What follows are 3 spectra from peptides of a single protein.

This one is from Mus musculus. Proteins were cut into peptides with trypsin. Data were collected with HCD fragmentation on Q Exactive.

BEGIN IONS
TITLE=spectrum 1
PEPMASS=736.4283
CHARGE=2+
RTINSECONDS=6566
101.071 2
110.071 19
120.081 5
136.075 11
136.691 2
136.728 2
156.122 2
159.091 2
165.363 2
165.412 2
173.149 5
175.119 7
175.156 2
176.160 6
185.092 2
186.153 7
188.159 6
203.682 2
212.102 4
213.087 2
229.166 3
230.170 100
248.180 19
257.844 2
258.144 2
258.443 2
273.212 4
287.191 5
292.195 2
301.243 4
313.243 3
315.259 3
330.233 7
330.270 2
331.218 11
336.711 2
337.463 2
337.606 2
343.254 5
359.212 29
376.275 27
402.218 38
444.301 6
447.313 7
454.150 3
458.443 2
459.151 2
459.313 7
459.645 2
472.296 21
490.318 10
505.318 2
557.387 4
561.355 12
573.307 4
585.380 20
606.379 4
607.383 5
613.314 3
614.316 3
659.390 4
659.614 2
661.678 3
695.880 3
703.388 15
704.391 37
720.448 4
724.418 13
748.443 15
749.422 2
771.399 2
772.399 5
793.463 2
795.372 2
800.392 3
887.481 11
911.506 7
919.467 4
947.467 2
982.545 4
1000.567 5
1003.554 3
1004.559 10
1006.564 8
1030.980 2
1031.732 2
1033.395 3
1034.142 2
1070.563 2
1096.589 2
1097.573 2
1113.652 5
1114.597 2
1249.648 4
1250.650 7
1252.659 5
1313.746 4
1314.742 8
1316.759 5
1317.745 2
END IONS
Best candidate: (+229.16)-ELLYYANK(+229.16), probability 0.99
Matched peaks: imm(Y) (136.08) | whole tag (230.17) | a1 (331.22) | b1 (359.21) | y1 (376.28) | a2 (444.30) | b2 (472.30) | y2 (490.32) | a3 (557.39) | y3 (561.36) | b3 (585.38) | a4 (720.45) | y4 (724.42) | b4 (748.44) | y5 (887.48) | b5 (911.51) | b6 (982.55) | y6 (1000.57) | b7 (1096.59) | y7 (1113.65)

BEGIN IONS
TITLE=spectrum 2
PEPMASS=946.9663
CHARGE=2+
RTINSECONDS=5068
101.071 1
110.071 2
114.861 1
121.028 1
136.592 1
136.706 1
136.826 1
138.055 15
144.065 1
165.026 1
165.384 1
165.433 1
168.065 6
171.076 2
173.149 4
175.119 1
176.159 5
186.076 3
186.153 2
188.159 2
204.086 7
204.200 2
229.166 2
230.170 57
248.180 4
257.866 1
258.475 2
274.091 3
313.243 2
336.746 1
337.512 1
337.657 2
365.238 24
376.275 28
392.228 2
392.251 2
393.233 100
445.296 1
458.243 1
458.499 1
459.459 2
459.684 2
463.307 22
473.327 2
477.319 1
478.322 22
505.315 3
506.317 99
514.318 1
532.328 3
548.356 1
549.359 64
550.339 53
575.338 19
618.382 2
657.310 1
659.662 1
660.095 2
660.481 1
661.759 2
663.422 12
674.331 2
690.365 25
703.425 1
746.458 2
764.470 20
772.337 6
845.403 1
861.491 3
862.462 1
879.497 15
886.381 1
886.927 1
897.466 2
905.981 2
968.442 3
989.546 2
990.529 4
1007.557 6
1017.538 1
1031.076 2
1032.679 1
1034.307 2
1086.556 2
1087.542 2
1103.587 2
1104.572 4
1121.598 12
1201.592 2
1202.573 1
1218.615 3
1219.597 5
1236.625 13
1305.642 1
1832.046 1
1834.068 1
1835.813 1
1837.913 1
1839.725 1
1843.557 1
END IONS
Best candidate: (+229.16)-YIC(+47.98)DNQDTISSK(+229.16), probability 0.90
Matched peaks: imm(Q) (101.07) | whole tag (230.17) | a1 (365.24) | y1 (376.28) | b1 (393.23) | y2-H2O (445.30) | y2 (463.31) | a2 (478.32) | b2 (506.32) | y3-H2O (532.33) | y3 (550.34) | b3 (657.31) | y4 (663.42) | y5-H2O (746.46) | y5 (764.47) | b4 (772.34) | y6-H2O (861.49) | y6 (879.50) | b5 (886.38) | y7-H2O (989.55) | y7-NH3 (990.53) | y7 (1007.56) | y8-H2O (1103.59) | y8-NH3 (1104.57) | y8 (1121.60) | y9-H2O (1218.62) | y9-NH3 (1219.60) | y9 (1236.63)

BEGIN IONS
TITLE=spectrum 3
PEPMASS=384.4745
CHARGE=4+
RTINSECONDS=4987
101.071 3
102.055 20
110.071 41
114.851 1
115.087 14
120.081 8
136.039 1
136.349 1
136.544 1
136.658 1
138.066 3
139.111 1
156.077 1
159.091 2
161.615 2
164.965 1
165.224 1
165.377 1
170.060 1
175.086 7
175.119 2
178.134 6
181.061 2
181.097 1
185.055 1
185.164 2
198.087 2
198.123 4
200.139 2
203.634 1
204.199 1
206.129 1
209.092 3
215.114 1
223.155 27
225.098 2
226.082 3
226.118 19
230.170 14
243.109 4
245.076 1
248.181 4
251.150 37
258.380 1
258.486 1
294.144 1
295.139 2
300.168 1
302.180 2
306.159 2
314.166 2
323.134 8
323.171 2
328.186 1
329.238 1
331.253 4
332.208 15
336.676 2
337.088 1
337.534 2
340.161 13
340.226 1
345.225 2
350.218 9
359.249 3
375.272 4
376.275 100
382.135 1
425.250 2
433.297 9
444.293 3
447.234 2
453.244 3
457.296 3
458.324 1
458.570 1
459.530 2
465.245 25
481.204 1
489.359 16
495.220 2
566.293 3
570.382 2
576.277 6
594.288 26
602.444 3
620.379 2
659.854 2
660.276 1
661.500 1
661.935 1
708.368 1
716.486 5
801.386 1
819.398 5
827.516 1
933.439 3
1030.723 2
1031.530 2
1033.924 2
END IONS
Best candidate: HLVDEPQNLIK(+229.16), probability 0.99
Matched peaks: imm(Q) (101.07) | imm(E) (102.06) | imm(H) (110.07) | int(PQ-CO) (198.12) | int(QN-CO) (215.11) | a2 (223.16) | int(PQ) (226.12) | whole tag (230.17) | int(QN) (243.11) | int(DE) (245.08) | b2 (251.15) | int(LVD) (328.19) | b3-H2O (332.21) | int(PQN) (340.16) | b3 (350.22) | y1-NH3 (359.25) | y1 (376.28) | b4-H2O (447.23) | int(PQNL) (453.24) | b4 (465.25) | y2 (489.36) | a5 (566.29) | b5-H2O (576.28) | b5 (594.29) | y3 (602.44) | y4 (716.49) | b7-H2O (801.39) | b7 (819.40) | y5-NH3 (827.52) | b8 (933.44)

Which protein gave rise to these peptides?
Albumin (ALB, P02769, Bos taurus).

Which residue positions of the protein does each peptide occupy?
ELLYYANK (176-183), YICDNQDTISSK (286-297), HLVDEPQNLIK (402-412).

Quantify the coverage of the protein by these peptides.
31 of the 607 residues, or 5%.